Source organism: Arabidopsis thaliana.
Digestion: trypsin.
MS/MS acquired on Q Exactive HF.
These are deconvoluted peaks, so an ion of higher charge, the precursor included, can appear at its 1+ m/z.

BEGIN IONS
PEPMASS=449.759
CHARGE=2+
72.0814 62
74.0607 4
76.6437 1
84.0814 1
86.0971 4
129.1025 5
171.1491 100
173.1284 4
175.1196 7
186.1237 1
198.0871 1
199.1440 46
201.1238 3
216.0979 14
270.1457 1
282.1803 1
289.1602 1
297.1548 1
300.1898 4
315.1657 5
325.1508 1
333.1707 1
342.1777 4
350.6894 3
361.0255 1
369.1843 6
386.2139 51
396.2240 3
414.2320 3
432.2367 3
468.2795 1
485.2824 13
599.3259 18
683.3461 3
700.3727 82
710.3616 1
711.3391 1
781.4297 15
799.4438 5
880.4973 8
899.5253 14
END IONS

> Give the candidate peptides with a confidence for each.
VVTNVPNR (0.99)

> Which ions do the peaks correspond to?
  175.1196 y1 +R
  289.1602 y2 +N
  386.2139 y3 +P
  485.2824 y4 +V
  599.3259 y5 +N
  700.3727 y6 +T
  350.6894 y6^2
  799.4438 y7 +V
  199.1440 b2 +VV
  300.1898 b3 +T
  414.2320 b4 +N
  369.1843 y3-NH3
  683.3461 y6-NH3
  342.1777 y6-NH3^2
  781.4297 y7-H2O
  282.1803 b3-H2O
  396.2240 b4-H2O
  171.1491 a2
  173.1284 int(VT-CO)
  198.0871 int(TN-H2O)
  201.1238 int(VT)
  216.0979 int(TN)
  297.1548 int(VTN-H2O)
  315.1657 int(VTN)
  72.0814 Imm-V
  74.0607 Imm-T

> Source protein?
Zinc finger CCCH domain-containing protein 30 (At2g41900, P93755), residues 200 to 207; number of other genes with the same peptide: 3.

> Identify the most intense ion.
The m/z 171.1491 peak is a2, meaning the first 2 residues (VV), charge 1+, minus CO.

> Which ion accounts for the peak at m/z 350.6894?
Peak m/z 350.6894 -> y6^2: the last 6 residues (TNVPNR), charge 2+.

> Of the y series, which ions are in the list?
y1, y2, y3, y4, y5, y6 and y7.